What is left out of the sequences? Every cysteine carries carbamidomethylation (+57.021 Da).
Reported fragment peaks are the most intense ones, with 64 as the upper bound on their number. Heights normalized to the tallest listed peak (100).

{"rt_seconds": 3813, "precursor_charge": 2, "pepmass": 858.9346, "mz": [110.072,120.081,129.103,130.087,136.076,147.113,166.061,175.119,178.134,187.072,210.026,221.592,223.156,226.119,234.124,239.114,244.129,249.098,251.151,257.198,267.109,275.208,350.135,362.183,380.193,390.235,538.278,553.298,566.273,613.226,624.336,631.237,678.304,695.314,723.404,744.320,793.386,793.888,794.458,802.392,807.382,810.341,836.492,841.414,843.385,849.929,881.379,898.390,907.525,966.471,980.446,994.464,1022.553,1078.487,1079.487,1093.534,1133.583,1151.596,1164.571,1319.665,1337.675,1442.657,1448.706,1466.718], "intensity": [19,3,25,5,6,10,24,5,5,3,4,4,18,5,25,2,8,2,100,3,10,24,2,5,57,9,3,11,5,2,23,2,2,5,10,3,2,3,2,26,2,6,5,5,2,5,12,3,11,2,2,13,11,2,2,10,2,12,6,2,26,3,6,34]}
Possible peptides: {"LHEWEDALVAYDKK": "99%"}
Mods: none | Mass error: +1.6 ppm | Matched intensity: 84% | Cleavages seen: 13 of 13 | Source protein: Serine/threonine-protein kinase mTOR (MTOR, P42345) | Precursor neutral mass: 1715.855 Da
Peak labels: y1 (147.113), y2 (275.208), y3 (390.235), y4 (553.298), y5 (624.336), y6 (723.404), y7 (836.492), y8 (907.525), y9 (1022.553), y10 (1151.596), y11 (1337.675), y12 (1466.718), y13^2 (802.392), b2 (251.151), b3 (380.193), b4 (566.273), b5 (695.314), b6 (810.341), b7 (881.379), b8 (994.464), b9 (1093.534), b10 (1164.571), b12 (1442.657), y1-H2O (129.103), y1-NH3 (130.087), y2-H2O (257.198), y10-H2O (1133.583), y11-H2O (1319.665), y12-H2O (1448.706), y13-H2O^2 (793.386), b3-H2O (362.183), a2 (223.156), a4 (538.278), a8 (966.471), prec-H2O^2 (849.929), internal DA (187.072), internal HE-CO (239.114), internal DK (244.129), internal HE-H2O (249.098), internal HE (267.109), internal AYD (350.135), H immonium (110.072), Y immonium (136.076), y13-H2O^2 13C (793.888)

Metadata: Sample species: Homo sapiens. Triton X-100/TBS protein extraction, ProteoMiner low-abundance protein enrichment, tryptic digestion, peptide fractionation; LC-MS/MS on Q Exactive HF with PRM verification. Sample conditions: material: bladder tissue; method: LC-MS/MS, Q Exactive HF. The sample was digested using trypsin. The peptide ions were fragmented by HCD.